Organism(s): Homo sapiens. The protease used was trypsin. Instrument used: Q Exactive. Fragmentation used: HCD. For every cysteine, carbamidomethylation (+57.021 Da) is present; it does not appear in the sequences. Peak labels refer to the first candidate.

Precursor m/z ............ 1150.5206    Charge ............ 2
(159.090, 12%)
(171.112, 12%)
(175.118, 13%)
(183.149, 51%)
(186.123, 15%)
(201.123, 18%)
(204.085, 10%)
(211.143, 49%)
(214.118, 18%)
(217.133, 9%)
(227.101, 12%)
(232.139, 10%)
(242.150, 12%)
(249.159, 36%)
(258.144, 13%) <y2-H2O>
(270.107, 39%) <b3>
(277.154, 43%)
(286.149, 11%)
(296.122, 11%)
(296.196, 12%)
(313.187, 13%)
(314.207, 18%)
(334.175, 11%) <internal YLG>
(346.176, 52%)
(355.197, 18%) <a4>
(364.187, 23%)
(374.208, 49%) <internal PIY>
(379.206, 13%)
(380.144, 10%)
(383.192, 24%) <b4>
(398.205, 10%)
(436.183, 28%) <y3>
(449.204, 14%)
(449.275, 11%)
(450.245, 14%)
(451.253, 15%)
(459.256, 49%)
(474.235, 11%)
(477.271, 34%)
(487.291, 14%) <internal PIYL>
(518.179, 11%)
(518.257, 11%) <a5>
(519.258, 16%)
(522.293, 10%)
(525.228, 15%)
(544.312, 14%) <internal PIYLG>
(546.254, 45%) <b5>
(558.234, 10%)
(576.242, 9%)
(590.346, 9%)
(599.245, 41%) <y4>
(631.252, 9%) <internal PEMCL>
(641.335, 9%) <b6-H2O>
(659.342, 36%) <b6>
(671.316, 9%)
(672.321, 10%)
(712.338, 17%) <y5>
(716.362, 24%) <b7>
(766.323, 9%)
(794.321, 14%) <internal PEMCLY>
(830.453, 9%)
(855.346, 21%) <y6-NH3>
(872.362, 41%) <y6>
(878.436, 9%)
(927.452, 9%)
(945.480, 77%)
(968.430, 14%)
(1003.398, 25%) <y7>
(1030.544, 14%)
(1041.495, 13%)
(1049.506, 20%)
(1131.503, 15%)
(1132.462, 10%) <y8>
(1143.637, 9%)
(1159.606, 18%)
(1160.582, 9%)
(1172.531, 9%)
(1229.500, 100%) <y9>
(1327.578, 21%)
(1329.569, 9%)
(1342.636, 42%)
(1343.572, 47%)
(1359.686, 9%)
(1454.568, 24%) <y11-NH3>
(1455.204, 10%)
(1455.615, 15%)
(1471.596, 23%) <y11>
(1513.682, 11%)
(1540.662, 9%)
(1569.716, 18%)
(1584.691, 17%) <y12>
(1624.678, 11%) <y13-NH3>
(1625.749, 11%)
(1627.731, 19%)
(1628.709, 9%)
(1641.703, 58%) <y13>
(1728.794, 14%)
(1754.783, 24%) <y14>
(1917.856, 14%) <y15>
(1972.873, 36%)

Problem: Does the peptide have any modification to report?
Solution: Modifications to report: none.

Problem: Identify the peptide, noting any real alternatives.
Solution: GDPIYLGIQNPEMCLYCEK
Est. probability: 99%
Also possible: none found

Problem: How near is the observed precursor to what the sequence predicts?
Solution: Theory gives m/z 1150.5234; the error is then -2.5 ppm.

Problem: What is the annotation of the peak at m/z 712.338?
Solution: The peak at m/z 712.338 belongs to y5, i.e. the last 5 residues (LYCEK), charge 1+.